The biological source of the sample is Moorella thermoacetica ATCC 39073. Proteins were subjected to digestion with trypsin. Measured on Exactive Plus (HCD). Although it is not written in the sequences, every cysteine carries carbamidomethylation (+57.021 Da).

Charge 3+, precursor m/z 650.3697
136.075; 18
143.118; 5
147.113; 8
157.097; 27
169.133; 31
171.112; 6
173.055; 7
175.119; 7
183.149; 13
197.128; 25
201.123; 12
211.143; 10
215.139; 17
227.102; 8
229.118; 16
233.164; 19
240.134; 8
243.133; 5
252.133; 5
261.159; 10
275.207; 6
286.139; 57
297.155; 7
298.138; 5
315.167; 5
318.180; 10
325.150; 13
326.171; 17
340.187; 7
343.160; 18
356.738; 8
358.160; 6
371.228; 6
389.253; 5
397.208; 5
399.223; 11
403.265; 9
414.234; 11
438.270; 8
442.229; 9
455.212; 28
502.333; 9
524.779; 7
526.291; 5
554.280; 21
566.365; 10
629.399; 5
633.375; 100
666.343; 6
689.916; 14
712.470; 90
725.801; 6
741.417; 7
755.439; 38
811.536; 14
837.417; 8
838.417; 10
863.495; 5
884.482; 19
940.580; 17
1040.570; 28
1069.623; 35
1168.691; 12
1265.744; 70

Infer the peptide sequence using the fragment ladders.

The precursor's neutral mass is 1948.087 Da, given m/z 650.3697 and charge 3+.

For the y series, read from the C-terminus and start from water plus a proton (19.018):
y1 147.113: +128.095 = K
y2 275.207: +128.094 = K
y3 403.265: +128.058 = Q
y4 502.333: +99.068 = V
y6 712.470: +210.137 = maybe L/I + P; order not shown
y7 811.536: +99.066 = V
y8 940.580: +129.044 = E
y9 1069.623: +129.043 = E
y10 1168.691: +99.068 = V
y11 1265.744: +97.053 = P
MH+ minus the last y ion: 683.35 = residues left unassigned

Take a proton (1.007) as the start and read the b series from the N-terminus:
b2 173.055: +172.048 = maybe D + G; order not shown
b3 286.139: +113.084 = L/I
b4 343.160: +57.021 = G
b5 442.229: +99.069 = V

The complement of y 1265.744 lies 242.13 from b 442.229: maybe E + L/I, or K + N; order not shown

Result: <172.048>LGV<242.13>PVEEV<210.137>VQKK, incomplete where a mass is shown. Mass does not tell L from I, so L stands for either.

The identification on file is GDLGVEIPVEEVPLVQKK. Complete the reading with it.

The gap of 172.048 is GD, calculated 172.048.
The gap of 242.13 is EI, calculated 242.127.
The gap of 210.137 is PL, calculated 210.137.
Calculated mass 1948.088 Da; observed 1948.087 Da.

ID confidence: 99%
Matched peaks: y11(2+) 633.375, y6 712.470, y11 1265.744, b3 286.139, y9 1069.623, internal PV-CO 169.133, internal PVEE 455.212, internal GV 157.097, internal PV 197.128, internal PVEEV 554.280, b4 343.160, internal PVE 326.171, internal EI-CO 215.139, y8 940.580, internal DL 229.118, y7 811.536, y12(2+) 689.916, internal IP-CO 183.149, b4-H2O 325.150, internal DL-CO 201.123, y10 1168.691, internal LGVE 399.223, a5 414.234, internal IP 211.143, internal PLVQK 566.365, y3 403.265, b5 442.229, y4 502.333, y6(2+) 356.738, y1 147.113, internal PLVQ 438.270, b2 173.055, internal EIP 340.187, y2 275.207, internal LG 171.112, internal VEE 358.160, b7-H2O 666.343, internal EI 243.133, internal LG-CO 143.118, a4 315.167